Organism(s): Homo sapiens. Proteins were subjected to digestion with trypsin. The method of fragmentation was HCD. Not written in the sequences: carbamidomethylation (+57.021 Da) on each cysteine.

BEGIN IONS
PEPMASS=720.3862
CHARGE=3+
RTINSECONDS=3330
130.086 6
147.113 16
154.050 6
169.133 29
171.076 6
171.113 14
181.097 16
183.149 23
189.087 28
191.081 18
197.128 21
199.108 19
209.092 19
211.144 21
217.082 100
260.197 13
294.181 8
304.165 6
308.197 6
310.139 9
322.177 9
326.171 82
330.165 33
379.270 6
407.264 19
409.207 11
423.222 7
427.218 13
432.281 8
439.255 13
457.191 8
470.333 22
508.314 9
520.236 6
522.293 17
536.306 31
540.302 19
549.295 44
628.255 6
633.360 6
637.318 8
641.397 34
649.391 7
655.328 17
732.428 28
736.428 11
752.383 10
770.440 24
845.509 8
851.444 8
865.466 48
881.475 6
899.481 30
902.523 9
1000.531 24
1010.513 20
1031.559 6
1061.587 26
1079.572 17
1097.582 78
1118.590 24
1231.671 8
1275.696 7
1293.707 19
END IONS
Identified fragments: 130.086 -> y1-NH3, 147.113 -> y1, 169.133 -> internal PV-CO, 171.113 -> internal PT-CO, 181.097 -> internal PT-H2O, 183.149 -> internal LP-CO, 189.087 -> a2, 197.128 -> internal PV, 199.108 -> internal PT, 211.144 -> internal LP, 217.082 -> b2, 260.197 -> y2, 294.181 -> internal PVP, 308.197 -> internal PLP, 326.171 -> internal PLD, 330.165 -> b3, 407.264 -> internal PLPV, 409.207 -> b4-H2O, 423.222 -> internal PLDP, 427.218 -> b4, 439.255 -> internal LPLD, 457.191 -> internal PTEE, 470.333 -> y4, 522.293 -> b5-H2O, 536.306 -> internal PLDPL, 540.302 -> b5, 549.295 -> y10^2, 628.255 -> internal PTEEGN, 633.360 -> internal PLDPLP, 637.318 -> b6-H2O, 641.397 -> y6, 655.328 -> b6, 752.383 -> b7, 770.440 -> y7, 865.466 -> b8, 881.475 -> y8-H2O, 899.481 -> y8, 1000.531 -> y9, 1061.587 -> b10, 1079.572 -> y10-H2O, 1097.582 -> y10, 1275.696 -> y12-H2O, 1293.707 -> y12
Top hit: SELPLDPLPVPTEEGNPLLK selected as M+1
Reliability: fairly high
Mods: none
Formula: C98H160N22O32
Bond coverage: 15 of 19
From protein: Neutral amino acid transporter B(0) (SLC1A5, Q15758)
Protein positions: 503-522
Protein's organism: Homo sapiens
Neutral mass: 2158.137 Da (M+1 peak)
Order taken from the database: S1-E2, P9-V10, G15-N16, P17-L18